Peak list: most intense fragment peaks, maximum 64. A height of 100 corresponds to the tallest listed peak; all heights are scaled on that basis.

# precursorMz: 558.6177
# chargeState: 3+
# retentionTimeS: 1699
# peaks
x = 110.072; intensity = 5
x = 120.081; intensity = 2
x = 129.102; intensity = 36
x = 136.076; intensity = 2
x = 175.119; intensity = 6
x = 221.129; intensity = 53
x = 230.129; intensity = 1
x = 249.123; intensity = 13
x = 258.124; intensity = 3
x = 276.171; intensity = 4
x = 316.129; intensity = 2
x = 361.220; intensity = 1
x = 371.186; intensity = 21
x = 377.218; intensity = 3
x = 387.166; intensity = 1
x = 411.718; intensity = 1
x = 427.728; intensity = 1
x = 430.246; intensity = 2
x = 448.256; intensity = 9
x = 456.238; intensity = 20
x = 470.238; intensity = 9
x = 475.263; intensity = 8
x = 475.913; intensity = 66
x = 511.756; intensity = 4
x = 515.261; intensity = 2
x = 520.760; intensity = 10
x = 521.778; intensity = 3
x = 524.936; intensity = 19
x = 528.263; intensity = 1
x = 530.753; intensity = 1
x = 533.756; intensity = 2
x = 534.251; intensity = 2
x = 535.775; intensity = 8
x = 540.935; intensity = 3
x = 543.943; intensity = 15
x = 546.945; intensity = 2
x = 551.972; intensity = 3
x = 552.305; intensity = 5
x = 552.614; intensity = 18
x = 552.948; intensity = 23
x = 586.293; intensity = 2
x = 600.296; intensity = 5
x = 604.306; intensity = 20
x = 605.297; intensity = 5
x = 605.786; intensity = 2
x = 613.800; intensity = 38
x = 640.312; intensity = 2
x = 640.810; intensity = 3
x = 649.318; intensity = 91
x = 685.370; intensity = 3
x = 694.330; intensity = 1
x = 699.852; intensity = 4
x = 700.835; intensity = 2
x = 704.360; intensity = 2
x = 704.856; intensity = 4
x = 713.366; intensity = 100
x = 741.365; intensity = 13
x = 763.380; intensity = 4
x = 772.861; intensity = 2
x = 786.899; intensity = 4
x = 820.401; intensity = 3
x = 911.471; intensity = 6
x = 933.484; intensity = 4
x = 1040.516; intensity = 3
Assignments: 175.119 [y1], 361.220 [y3], 475.263 [y4], 604.306 [y5], 741.365 [y6], 371.186 [y6^2], 427.728 [y7^2], 911.471 [y8], 456.238 [y8^2], 1040.516 [y9], 520.760 [y9^2], 613.800 [y10^2], 649.318 [y11^2], 713.366 [y12^2], 475.913 [y12^3], 786.899 [y13^2], 524.936 [y13^3], 249.123 [b2], 377.218 [b3], 448.256 [b4], 763.380 [b6], 820.401 [b7], 933.484 [b8], 535.775 [b9^2], 600.296 [b10^2], 700.835 [b12^2], 586.293 [y5-H2O], 511.756 [y9-H2O^2], 640.312 [y11-H2O^2], 640.810 [y11-NH3^2], 704.360 [y12-H2O^2], 704.856 [y12-NH3^2], 430.246 [b4-H2O], 221.129 [a2], 552.614 [parent-H2O^3], 552.948 [parent-NH3^3], 230.129 [internal AW-CO], 258.124 [internal AW], 276.171 [internal FK], 316.129 [internal WE], 387.166 [internal AWE], 515.261 [internal KAWE], 110.072 [Imm-H], 120.081 [Imm-F]
Assignment: TFKAWEGLHENSVR
ID confidence: 0.99
Formula: C75H112N22O22
Monoisotopic mass: 1672.8322 Da
Explained intensity: 86%
Order not fixed by the main ion series: none

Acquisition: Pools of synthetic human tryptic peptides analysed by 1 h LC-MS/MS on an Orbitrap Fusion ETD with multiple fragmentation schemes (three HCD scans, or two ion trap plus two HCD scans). Fragmentation mode: HCD. No biological sample was used; the peptides were synthesised.